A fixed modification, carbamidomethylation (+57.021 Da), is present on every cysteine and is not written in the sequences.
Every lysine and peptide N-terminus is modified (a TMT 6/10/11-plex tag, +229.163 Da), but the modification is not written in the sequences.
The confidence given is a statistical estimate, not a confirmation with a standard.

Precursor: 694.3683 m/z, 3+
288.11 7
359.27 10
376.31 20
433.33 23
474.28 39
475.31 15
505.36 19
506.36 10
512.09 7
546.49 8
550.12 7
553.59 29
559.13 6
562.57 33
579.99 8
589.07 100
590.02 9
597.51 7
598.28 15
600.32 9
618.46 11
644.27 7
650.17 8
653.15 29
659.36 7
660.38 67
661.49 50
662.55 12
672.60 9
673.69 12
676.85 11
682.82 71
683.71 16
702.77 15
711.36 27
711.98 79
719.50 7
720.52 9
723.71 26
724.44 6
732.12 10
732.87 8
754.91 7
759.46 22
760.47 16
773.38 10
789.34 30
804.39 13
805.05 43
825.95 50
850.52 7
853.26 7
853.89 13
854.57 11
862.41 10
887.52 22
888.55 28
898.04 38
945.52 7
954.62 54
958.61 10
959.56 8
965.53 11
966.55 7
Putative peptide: LVSASYDGTAQVWDALR
Match confidence: strong
Elemental formula: C90[13C]4H146N23[15N]O29; Theoretical neutral mass: 2080.0792 Da; Error: +1.9 ppm; Intensity explained: 34%; Bonds covered: 11 of 16; Protein match: Gem-associated protein 5 (GEMIN5, Q8TEQ6); Position in protein: 655-671; Measured neutral mass: 2080.083 Da
Peak annotations:
288.11 y2+
359.27 y3+
474.28 y4+
475.31 y4+ isotope
512.09 b8++
559.13 y10++
562.57 b9++
589.07 b10-H2O++
600.32 b4+
659.36 a5+
660.38 y5+
711.36 b12++
759.46 y6+
804.39 b13++
850.52 b6+
887.52 y7+
888.55 b15-H2O++
958.61 y8+
965.53 b7+
966.55 b7+ isotope

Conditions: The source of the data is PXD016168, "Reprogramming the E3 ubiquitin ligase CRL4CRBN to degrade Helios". Biological source: Homo sapiens. Sample conditions: run type: fraction series; strain: Jurkat; material: cells; health: T-cell acute lymphoblastic leukemia cell line; time: 4 hours; tmt channels: vehicle (DMSO) x3, ALV1 1 µM, ALV2 1 µM; fraction: 9. The proteins were cleaved with trypsin. The measurements used Orbitrap Fusion Lumos as the mass spectrometer and CID for fragmentation. Fragment tolerance: 0.5 m/z.